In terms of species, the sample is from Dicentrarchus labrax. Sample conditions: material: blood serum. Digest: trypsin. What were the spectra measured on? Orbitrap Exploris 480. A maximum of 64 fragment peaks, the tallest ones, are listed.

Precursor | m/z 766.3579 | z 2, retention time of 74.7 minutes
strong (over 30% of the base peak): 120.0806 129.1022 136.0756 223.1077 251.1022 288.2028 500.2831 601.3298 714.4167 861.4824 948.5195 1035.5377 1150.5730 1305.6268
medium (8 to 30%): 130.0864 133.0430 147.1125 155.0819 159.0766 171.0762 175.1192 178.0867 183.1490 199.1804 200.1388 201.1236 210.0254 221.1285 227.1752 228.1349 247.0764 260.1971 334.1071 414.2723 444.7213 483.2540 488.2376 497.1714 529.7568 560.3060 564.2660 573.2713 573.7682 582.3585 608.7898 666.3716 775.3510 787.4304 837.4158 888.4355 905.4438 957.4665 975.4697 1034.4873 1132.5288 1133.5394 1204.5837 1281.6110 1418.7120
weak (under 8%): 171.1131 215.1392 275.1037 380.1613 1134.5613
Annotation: 175.1192 y1 +R; 288.2028 y2 +I; 500.2831 y4 +PD; 601.3298 y5 +T; 714.4167 y6 +I; 861.4824 y7 +F; 948.5195 y8 +S; 1035.5377 y9 +S; 1150.5730 y10 +D; 1281.6110 y11 +M; 251.1022 b2 +SY; 497.1714 b4 +MD; 483.2540 y4-17; 1133.5394 y10-17; 223.1077 a2; 215.1392 internal IT; 247.0764 internal MD; 334.1071 internal MDS; 120.0806 imm(F); 136.0756 imm(Y)
Likeliest peptide: SYMDSSFITPDIR
Chance of being right: 99%
Modifications: none
Chemical formula: C67H102N16O23S
Error: -0.8 ppm
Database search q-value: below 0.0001
From protein: ferroxidase (f5, A0A8C4P120)
Neutral mass: 1530.701 Da
Residues the ladder does not order: S1-Y2, P10-D11